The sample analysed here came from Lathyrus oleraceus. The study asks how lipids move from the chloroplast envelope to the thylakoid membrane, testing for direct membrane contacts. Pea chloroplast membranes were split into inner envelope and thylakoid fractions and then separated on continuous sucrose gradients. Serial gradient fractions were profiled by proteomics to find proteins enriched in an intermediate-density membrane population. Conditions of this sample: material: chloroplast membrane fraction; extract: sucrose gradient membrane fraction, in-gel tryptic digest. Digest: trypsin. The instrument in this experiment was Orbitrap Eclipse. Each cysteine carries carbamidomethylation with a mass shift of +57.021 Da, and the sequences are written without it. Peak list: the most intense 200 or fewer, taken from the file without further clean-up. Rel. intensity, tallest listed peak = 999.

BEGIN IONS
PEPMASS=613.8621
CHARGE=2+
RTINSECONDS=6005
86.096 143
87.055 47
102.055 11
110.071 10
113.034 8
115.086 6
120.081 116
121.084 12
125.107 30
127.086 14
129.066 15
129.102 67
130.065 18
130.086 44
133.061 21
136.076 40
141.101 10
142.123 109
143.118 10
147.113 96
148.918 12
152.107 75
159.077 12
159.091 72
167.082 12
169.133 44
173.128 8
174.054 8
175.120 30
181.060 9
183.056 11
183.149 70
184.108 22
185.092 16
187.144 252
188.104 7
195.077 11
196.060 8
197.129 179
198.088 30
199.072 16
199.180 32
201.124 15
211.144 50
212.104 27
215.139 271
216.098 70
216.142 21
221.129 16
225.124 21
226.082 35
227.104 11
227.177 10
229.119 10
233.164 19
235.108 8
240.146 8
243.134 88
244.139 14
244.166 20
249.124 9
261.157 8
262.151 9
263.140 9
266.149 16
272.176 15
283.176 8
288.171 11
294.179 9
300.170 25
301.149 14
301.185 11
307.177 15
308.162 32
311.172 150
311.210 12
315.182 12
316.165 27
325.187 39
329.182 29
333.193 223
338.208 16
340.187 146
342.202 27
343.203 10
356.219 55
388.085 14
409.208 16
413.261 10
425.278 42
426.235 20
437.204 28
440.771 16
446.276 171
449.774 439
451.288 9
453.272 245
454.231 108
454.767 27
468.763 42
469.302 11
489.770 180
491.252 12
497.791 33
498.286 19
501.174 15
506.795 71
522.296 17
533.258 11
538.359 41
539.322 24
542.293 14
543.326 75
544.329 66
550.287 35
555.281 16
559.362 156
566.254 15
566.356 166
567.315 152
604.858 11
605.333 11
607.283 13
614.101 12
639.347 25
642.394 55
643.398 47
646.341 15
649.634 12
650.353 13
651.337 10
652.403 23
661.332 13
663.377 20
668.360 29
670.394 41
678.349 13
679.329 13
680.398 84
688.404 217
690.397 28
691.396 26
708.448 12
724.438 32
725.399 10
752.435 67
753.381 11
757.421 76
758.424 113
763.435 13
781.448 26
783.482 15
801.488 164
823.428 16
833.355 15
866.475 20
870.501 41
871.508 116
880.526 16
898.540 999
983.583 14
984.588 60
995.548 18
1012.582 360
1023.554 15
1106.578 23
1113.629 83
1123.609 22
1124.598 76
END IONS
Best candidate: LTNPLEIIWK (prob. 99%)
Explained intensity: 67% | Bond coverage: 9 of 9 | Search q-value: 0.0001 | Protein's organism: Pisum sativum | Residues whose order the peaks leave open: none
Interpreted peaks:
* 898.54 = y7
* 449.77 = y7++
* 1012.58 = y8
* 215.14 = b2
* 187.14 = a2
* 453.27 = internal-PLEI
* 333.19 = y2
* 688.40 = y5
* 197.13 = b2-H2O
* 446.28 = y3
* 566.36 = internal-PLEII
* 801.49 = y6
* 559.36 = y4
* 311.17 = b3-H2O
* 340.19 = internal-PLE
* 86.10 = Imm-L/I
* 454.23 = internal-NPLE
* 147.11 = y1
* 243.13 = internal-LE
* 1113.63 = y9
* 159.09 = Imm-W
* 506.80 = y8++
* 183.15 = internal-PL-CO
* 216.10 = internal-TN
* 129.10 = y1-H2O
* 752.44 = internal-PLEIIW
* 356.22 = internal-LEI
* 211.14 = internal-PL
* 87.06 = Imm-N
* 130.09 = y1-NH3
* 670.39 = y5-H2O
* 325.19 = internal-NPL
* 497.79 = y8-H2O++
* 199.18 = internal-II-CO
* 198.09 = internal-TN-H2O
* 668.36 = b6
* 329.18 = b3
* 316.17 = y2-NH3
* 212.10 = internal-NP
* 781.45 = b7
* 300.17 = internal-IW
* 539.32 = b5
* 184.11 = internal-NP-CO
* 225.12 = internal-LE-H2O
* 216.14 = b2 13C
* 426.24 = b4
* 498.29 = y8-NH3++
* 995.55 = y8-NH3
* 522.30 = b5-NH3
* 338.21 = internal-LEI-H2O
* 409.21 = b4-NH3
* 440.77 = y7-H2O++
* 880.53 = y7-H2O
* 783.48 = y6-H2O
* 272.18 = internal-IW-CO
* 244.14 = internal-LE 13C
* 650.35 = b6-H2O
* 763.44 = b7-H2O
* 315.18 = y2-H2O
* 604.86 = precursor-H2O++
* 301.19 = a3
* 469.30 = internal-LEII
* 102.06 = Imm-E
* 651.34 = b6-NH3
* 227.18 = internal-II
* 188.10 = internal-TN-CO